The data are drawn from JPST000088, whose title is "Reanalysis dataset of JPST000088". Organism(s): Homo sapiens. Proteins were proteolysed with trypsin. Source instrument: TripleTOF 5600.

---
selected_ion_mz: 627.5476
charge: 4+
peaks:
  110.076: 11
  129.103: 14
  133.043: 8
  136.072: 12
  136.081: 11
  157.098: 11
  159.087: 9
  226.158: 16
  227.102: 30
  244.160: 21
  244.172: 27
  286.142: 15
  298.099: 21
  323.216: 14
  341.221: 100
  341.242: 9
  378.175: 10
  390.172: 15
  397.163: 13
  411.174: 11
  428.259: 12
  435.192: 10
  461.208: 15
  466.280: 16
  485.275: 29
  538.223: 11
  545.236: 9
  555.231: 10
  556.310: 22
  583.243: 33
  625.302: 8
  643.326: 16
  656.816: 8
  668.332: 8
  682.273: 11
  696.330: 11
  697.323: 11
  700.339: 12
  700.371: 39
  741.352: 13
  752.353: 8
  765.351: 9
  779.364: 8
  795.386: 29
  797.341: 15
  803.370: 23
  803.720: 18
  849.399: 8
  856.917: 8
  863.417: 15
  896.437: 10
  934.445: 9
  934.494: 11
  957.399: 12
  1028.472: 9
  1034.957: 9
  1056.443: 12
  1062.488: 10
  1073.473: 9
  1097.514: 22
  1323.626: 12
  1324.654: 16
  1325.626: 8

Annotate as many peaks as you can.
129.103 (a2+); 133.043 (imm C(cam)); 157.098 (b2+); 226.158 (y2-H2O+); 227.102 (int(PE)); 286.142 (b3+); 298.099 (int(C(+57.02)H)); 341.221 (y3+); 397.163 (int(VC(+57.02)H)); 485.275 (y5+); 545.236 (b5+); 556.310 (y6+); 697.323 (b12-NH3++); 700.371 (y8+); 741.352 (y20+++); 795.386 (b7+); 803.370 (y22+++); 856.917 (y16++); 863.417 (y9+); 896.437 (b8+); 934.445 (y10+); 1028.472 (a9+); 1056.443 (b9+); 1097.514 (y11+); 1323.626 (y13+)

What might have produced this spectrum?
VGEVC(+57.02)HITC(+57.02)KPEYAYGSAGSPPK [confident]